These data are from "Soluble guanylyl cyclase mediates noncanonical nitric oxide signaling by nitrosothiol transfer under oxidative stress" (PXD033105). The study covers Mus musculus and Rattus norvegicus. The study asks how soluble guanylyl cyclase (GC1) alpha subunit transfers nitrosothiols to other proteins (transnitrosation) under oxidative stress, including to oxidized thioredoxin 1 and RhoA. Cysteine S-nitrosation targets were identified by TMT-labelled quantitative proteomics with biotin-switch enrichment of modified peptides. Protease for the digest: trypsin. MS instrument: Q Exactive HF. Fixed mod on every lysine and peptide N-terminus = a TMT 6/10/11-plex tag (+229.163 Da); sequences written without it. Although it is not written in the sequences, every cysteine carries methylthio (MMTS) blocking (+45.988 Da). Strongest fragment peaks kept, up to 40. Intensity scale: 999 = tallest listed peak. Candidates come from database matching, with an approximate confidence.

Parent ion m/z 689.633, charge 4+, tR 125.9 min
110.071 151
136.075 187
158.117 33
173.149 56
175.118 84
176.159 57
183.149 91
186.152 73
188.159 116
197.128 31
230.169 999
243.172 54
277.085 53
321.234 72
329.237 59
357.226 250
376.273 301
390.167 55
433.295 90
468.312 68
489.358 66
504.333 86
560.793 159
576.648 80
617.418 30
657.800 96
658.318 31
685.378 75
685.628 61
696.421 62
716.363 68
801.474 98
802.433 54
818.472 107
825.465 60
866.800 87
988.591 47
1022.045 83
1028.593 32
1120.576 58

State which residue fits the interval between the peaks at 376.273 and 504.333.
The gap equals 128.060 and corresponds to glutamine (Q), which has a residue mass of 128.059.

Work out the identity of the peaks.
| m/z | ion |
|---|---|
| 376.273 | y1 |
| 504.333 | y2 |
| 1028.593 | y7 |
| 1022.045 | y13^2+ |
| 329.237 | b1 |
| 243.172 | b2^2+ |
| 357.226 | b4^2+ |
| 1120.576 | b7 |
| 560.793 | b7^2+ |
| 576.648 | b10^3+ |
| 468.312 | b2-NH3 |
| 696.421 | b4-NH3 |
| 825.465 | b5-NH3 |
| 685.378 | precursor-NH3^4+ |
| 136.075 | imm. Y |
| 230.169 | tag ion |
| 685.628 | precursor-NH3^4+ iso1 |

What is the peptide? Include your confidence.
VRIDEYDYSKPIEGQQK 0.99

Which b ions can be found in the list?
b1, b2, b4, b7 and b10.